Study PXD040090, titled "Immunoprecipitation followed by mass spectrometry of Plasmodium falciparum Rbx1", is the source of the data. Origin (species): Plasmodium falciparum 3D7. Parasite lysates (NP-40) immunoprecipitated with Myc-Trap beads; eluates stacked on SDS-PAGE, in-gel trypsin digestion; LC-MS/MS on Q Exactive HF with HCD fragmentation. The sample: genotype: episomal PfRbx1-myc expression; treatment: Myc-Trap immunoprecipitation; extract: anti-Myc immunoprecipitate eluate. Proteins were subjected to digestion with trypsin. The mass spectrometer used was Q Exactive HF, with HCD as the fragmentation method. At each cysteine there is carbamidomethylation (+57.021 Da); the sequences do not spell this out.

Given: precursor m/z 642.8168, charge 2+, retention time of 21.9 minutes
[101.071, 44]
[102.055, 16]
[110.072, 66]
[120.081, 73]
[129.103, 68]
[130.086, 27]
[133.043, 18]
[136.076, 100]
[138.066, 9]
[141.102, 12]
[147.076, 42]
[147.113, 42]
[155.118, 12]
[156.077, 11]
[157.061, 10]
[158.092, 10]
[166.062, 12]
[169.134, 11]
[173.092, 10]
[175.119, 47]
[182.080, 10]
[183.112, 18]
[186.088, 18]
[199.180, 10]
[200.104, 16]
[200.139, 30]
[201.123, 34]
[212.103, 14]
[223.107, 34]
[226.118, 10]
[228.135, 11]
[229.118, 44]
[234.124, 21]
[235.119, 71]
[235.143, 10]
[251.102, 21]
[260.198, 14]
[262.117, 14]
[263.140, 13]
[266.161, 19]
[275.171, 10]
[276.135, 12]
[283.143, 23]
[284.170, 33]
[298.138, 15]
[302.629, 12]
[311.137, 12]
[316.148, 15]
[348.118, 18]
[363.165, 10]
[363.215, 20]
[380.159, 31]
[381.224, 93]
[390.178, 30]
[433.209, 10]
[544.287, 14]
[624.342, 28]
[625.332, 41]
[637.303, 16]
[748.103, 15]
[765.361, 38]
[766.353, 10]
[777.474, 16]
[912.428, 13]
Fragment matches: y1 = 147.113, y2 = 284.170, y3 = 381.224, y4 = 544.287, b2 = 229.118, b3 = 316.148, y1-H2O = 129.103, y1-NH3 = 130.086, y2-H2O = 266.161, y3-H2O = 363.215, b3-H2O = 298.138, a2 = 201.123, imm. H = 110.072, imm. Y = 136.076
Top hit: IDSYVYYPHK
ID confidence: 99%
Formula: C62H85N13O17 | Precursor mass error: +0.3 ppm | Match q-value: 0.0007 | Source protein: Ubiquitin carboxyl-terminal hydrolase 2, putative (PF3D7_0516700, Q8I3U1) | Position in protein: 1206-1215 | Species: Plasmodium falciparum | Stretches of unproven order: I1-D2, Y4-Y6